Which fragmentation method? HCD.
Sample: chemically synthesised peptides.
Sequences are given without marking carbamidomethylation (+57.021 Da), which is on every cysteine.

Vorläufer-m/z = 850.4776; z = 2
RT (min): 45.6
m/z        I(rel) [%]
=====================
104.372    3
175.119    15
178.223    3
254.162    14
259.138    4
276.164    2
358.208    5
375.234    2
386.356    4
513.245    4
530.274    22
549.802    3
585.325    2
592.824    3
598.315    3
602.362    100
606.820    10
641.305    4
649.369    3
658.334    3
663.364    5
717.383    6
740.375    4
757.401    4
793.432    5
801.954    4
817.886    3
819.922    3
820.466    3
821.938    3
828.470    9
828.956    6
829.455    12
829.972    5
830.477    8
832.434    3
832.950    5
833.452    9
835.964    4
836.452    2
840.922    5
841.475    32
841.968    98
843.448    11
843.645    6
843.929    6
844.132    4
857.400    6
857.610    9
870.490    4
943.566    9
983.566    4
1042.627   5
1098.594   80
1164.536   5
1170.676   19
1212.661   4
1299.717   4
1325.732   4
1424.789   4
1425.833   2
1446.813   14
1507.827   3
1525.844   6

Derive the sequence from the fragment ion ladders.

Given a precursor m/z of 850.4776 and a charge of 2+, the neutral mass equals 1698.941 Da.

y fragments, read from the C-terminus, starting with one water and one proton (19.018):
y1 175.119: +156.101 = R
y2 276.164: +101.045 = T
y3 375.234: +99.070 = V
y5 602.362: +227.128 = possibly A + R, or L/I + N, or Q + V
y6 717.383: +115.021 = D
y7 830.477: +113.094 = L/I
y8 943.566: +113.089 = L/I
y9 1042.627: +99.061 = V
y10 1170.676: +128.049 = Q
y11 1299.717: +129.041 = E
From the final y ion to the whole peptide (MH+): 400.23 = an unresolved gap

Start at 1.007 (a proton) and follow the b series from the N-terminus:
b2 254.162: +253.155 = possibly P + R
b4 530.274: +276.112 = possibly E + F
b5 658.334: +128.060 = Q
b6 757.401: +99.067 = V
b7 870.490: +113.089 = L/I
b8 983.566: +113.076 = L/I
b9 1098.594: +115.028 = D
b11 1325.732: +227.138 = possibly A + R, or L/I + N, or Q + V
b12 1424.789: +99.057 = V
b13 1525.844: +101.055 = T
Whole peptide (MH+, less water) minus the last b ion: 156.09 = R

The complement of y 1299.717 lies 147.08 from b 254.162: F

From these steps alone: <253.155>FEQVLLD<227.138>VTR. Mass does not tell L from I, so L stands for either.

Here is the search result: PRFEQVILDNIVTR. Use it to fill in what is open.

253.155 = PR (calculated 253.154)
227.138 = NI (calculated 227.127)
The peptide's calculated mass is 1698.942 Da.

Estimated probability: 0.99
Assigned peaks: y5 at 602.362 | parent-NH3^2+ at 841.968 | b9 at 1098.594 | parent-H2O^2+ at 841.475 | b4 at 530.274 | y10 at 1170.676 | y1 at 175.119 | b2 at 254.162 | y12 at 1446.813 | b10^2+ at 606.820 | y8 at 943.566 | y7 at 830.477 | b13 at 1525.844 | y6 at 717.383 | b11^2+ at 663.364 | y13-NH3^2+ at 793.432 | y9 at 1042.627 | y3-NH3 at 358.208 | y13^2+ at 801.954 | b8 at 983.566 | b11 at 1325.732 | b10 at 1212.661 | b7 at 870.490 | b6-NH3 at 740.375 | b6 at 757.401 | y2-NH3 at 259.138 | y11 at 1299.717 | b5-NH3 at 641.305 | b12 at 1424.789 | b4-NH3 at 513.245 | b13-H2O at 1507.827 | b10-NH3^2+ at 598.315 | b9^2+ at 549.802 | b5 at 658.334 | y3 at 375.234 | y2 at 276.164 | y5-NH3 at 585.325